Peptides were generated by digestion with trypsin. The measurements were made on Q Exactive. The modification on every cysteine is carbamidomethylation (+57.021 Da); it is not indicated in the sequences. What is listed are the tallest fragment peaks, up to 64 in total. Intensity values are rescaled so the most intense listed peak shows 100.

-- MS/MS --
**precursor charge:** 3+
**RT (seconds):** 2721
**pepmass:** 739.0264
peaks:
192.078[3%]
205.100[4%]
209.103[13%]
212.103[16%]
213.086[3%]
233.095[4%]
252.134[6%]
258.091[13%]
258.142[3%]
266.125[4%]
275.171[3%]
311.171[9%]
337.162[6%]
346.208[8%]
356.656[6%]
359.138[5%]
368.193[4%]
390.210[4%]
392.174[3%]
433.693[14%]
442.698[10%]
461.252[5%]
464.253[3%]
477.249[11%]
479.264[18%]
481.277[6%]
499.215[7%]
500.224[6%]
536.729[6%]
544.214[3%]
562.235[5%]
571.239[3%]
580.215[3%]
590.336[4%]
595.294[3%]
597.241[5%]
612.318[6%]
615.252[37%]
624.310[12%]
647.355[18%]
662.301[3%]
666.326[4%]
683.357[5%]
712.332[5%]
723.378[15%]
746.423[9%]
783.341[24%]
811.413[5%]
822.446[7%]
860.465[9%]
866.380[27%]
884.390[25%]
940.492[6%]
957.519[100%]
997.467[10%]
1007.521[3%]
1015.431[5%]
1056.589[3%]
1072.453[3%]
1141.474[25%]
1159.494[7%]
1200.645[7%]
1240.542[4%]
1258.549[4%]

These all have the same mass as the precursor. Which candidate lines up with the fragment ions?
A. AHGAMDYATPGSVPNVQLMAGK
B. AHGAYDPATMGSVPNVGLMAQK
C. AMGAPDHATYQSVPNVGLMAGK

It is B, AHGAYDPATMGSVPNVGLMAQK.

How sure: almost certain, 99%
Peaks accounted for:
275.171 y2 +QK
346.208 y3 +A
477.249 y4 +M
590.336 y5 +L
647.355 y6 +G
746.423 y7 +V
860.465 y8 +N
957.519 y9 +P
479.264 y9++
1056.589 y10 +V
1200.645 y12 +GS
209.103 b2 +AH
266.125 b3 +G
337.162 b4 +A
500.224 b5 +Y
615.252 b6 +D
356.656 b7++ +P
783.341 b8 +A
392.174 b8++
884.390 b9 +T
442.698 b9++
1015.431 b10 +M
1072.453 b11 +G
536.729 b11++
1159.494 b12 +S
1258.549 b13 +V
258.142 y2-NH3
940.492 y9-NH3
597.241 b6-H2O
866.380 b9-H2O
433.693 b9-H2O++
499.215 b10-H2O++
1141.474 b12-H2O
571.239 b12-H2O++
1240.542 b13-H2O
205.100 int TM-CO
212.103 int PN
213.086 int DP
233.095 int TM
311.171 int VPN
368.193 int PNVG
481.277 int PNVGL
612.318 int PNVGLM
Likely co-fragmented peptide: AVHGAFELGDPDGGAVVYAGTGR, charge 3, m/z 739.36; its peaks: y4 390.210, y6 624.310, y7 723.378, y8 822.446, y11 1007.521